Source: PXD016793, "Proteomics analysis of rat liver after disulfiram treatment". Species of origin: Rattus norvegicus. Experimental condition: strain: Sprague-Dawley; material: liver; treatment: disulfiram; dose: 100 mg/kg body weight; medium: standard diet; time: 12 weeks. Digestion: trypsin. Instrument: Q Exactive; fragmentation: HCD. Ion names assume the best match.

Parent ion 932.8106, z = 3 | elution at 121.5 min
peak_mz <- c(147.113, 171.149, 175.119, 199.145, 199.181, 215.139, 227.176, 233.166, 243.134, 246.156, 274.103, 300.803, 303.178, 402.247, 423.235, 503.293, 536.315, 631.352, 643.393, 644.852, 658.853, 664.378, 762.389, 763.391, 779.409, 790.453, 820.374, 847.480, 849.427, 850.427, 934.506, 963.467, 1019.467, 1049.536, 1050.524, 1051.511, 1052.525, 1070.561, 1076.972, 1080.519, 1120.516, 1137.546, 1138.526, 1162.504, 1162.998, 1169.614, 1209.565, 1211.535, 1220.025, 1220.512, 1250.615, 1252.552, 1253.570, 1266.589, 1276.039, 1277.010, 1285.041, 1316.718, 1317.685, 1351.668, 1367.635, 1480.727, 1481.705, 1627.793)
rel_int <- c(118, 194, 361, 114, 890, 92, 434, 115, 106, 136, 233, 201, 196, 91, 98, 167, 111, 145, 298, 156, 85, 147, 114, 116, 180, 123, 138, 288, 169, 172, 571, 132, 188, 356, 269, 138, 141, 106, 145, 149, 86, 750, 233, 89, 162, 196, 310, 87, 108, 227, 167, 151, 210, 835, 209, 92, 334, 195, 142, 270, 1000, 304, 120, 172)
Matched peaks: 1367.635 is y(13) | 199.181 is internal LL-CO | 1266.589 is y(12) | 934.506 is y(9) | 227.176 is internal LL | 175.119 is y(1) | 1049.536 is y(10) | 1209.565 is y(11) | 1480.727 is y(14) | 643.393 is y(6) | 847.480 is y(8) | 1169.614 is b(10) | 1316.718 is b(11) | 171.149 is a(2) | 779.409 is b(7) | 1627.793 is y(15) | 664.378 is b(6) | 246.156 is y(2) | 790.453 is y(7) | 762.389 is b(7)-NH3 | 199.145 is b(2) | 536.315 is b(5) | 1070.561 is b(9) | 423.235 is b(4) | 215.139 is internal IT | 658.853 is b(11)++
Top candidate: VVSHLQDKYVFITGC[Carbamidomethyl]DSGFGNLLAR
P(correct): 99%
Modifications: carbamidomethylation on C15
Theoretical neutral mass: 2795.4065 Da
Matched intensity: 53%
Observed mass: 2795.410 Da
Order not shown by the fragments: S3-H4, K8-Y9, G20-L23